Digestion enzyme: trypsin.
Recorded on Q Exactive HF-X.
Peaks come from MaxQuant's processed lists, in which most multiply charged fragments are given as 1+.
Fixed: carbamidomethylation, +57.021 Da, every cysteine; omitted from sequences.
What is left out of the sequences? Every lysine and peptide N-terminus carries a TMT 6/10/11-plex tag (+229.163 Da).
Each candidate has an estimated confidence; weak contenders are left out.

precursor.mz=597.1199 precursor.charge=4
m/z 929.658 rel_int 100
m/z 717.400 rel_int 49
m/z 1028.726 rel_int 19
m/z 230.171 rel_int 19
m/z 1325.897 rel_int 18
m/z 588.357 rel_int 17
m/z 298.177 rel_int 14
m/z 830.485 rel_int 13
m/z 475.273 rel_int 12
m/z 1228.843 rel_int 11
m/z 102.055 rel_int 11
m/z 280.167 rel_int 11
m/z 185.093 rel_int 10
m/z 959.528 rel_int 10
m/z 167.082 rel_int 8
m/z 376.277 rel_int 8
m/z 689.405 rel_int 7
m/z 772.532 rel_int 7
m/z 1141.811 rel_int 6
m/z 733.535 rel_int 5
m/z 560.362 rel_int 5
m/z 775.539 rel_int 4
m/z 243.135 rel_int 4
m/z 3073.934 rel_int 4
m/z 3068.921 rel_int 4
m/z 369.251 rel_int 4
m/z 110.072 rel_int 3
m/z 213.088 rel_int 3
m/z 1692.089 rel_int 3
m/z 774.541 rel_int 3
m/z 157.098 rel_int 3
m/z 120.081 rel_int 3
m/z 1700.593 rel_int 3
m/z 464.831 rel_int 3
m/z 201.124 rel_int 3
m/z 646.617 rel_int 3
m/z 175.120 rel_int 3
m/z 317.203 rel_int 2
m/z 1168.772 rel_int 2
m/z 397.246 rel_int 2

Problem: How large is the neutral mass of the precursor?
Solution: It is 2384.450 Da, since (m/z − 1.00728) × 4 gives that value.

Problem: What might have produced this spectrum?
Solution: STGLELETPSLVPVKK - 99%

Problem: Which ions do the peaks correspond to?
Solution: 376.277 -> y1 | 733.535 -> y2 | 929.658 -> y4 | 1028.726 -> y5 | 1141.811 -> y6 | 1228.843 -> y7 | 1325.897 -> y8 | 317.203 -> b1 | 475.273 -> b3 | 588.357 -> b4 | 717.400 -> b5 | 830.485 -> b6 | 959.528 -> b7 | 560.362 -> a4 | 689.405 -> a5 | 157.098 -> PS-CO internal | 167.082 -> PS-H2O internal | 185.093 -> PS internal | 201.124 -> SL internal | 243.135 -> LE internal | 280.167 -> PSL-H2O internal | 298.177 -> PSL internal | 397.246 -> PSLV internal | 102.055 -> imm(E) | 230.171 -> cleaved tag